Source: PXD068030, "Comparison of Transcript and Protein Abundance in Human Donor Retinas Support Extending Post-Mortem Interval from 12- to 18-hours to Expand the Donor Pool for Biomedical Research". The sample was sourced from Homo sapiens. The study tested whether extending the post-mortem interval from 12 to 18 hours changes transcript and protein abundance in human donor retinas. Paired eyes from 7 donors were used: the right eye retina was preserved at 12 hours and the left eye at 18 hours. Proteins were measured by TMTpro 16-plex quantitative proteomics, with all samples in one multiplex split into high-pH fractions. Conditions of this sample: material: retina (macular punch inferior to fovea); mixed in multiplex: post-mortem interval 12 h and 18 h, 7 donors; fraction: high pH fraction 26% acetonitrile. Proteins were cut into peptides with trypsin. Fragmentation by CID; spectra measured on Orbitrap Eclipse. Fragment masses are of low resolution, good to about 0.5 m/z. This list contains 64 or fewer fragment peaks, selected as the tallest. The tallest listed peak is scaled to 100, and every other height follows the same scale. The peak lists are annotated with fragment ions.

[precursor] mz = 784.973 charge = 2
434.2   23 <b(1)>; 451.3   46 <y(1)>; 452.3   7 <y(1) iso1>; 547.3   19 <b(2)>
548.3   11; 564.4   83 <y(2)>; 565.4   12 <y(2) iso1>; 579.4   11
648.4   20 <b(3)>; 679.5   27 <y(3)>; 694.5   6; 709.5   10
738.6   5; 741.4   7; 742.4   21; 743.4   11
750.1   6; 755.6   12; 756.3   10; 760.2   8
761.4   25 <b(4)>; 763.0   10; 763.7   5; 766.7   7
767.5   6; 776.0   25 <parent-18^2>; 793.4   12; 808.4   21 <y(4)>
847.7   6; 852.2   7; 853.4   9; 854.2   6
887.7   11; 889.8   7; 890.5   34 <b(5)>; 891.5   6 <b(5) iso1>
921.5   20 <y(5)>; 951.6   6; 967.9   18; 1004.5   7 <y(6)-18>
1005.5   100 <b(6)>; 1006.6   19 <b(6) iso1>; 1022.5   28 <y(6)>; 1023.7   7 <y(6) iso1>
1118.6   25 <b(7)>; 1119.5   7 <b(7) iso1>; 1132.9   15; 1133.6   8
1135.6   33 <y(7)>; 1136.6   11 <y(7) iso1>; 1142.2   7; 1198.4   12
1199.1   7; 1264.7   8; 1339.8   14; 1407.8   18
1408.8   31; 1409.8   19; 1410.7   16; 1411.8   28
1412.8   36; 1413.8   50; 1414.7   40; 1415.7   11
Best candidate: (+304.21)-ELTLEDLK(+304.21)
Estimated probability: 99%
Modified residues: a TMTpro tag on the N-terminus and a TMTpro tag on K8
Formula: C58[13C]14H123N11[15N]4O22
Backbone bonds with an ion: 7 of 7
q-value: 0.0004
Protein match: Monocyte differentiation antigen CD14 (CD14, P08571)
Position in protein: 120-127
Order not shown by the fragments: none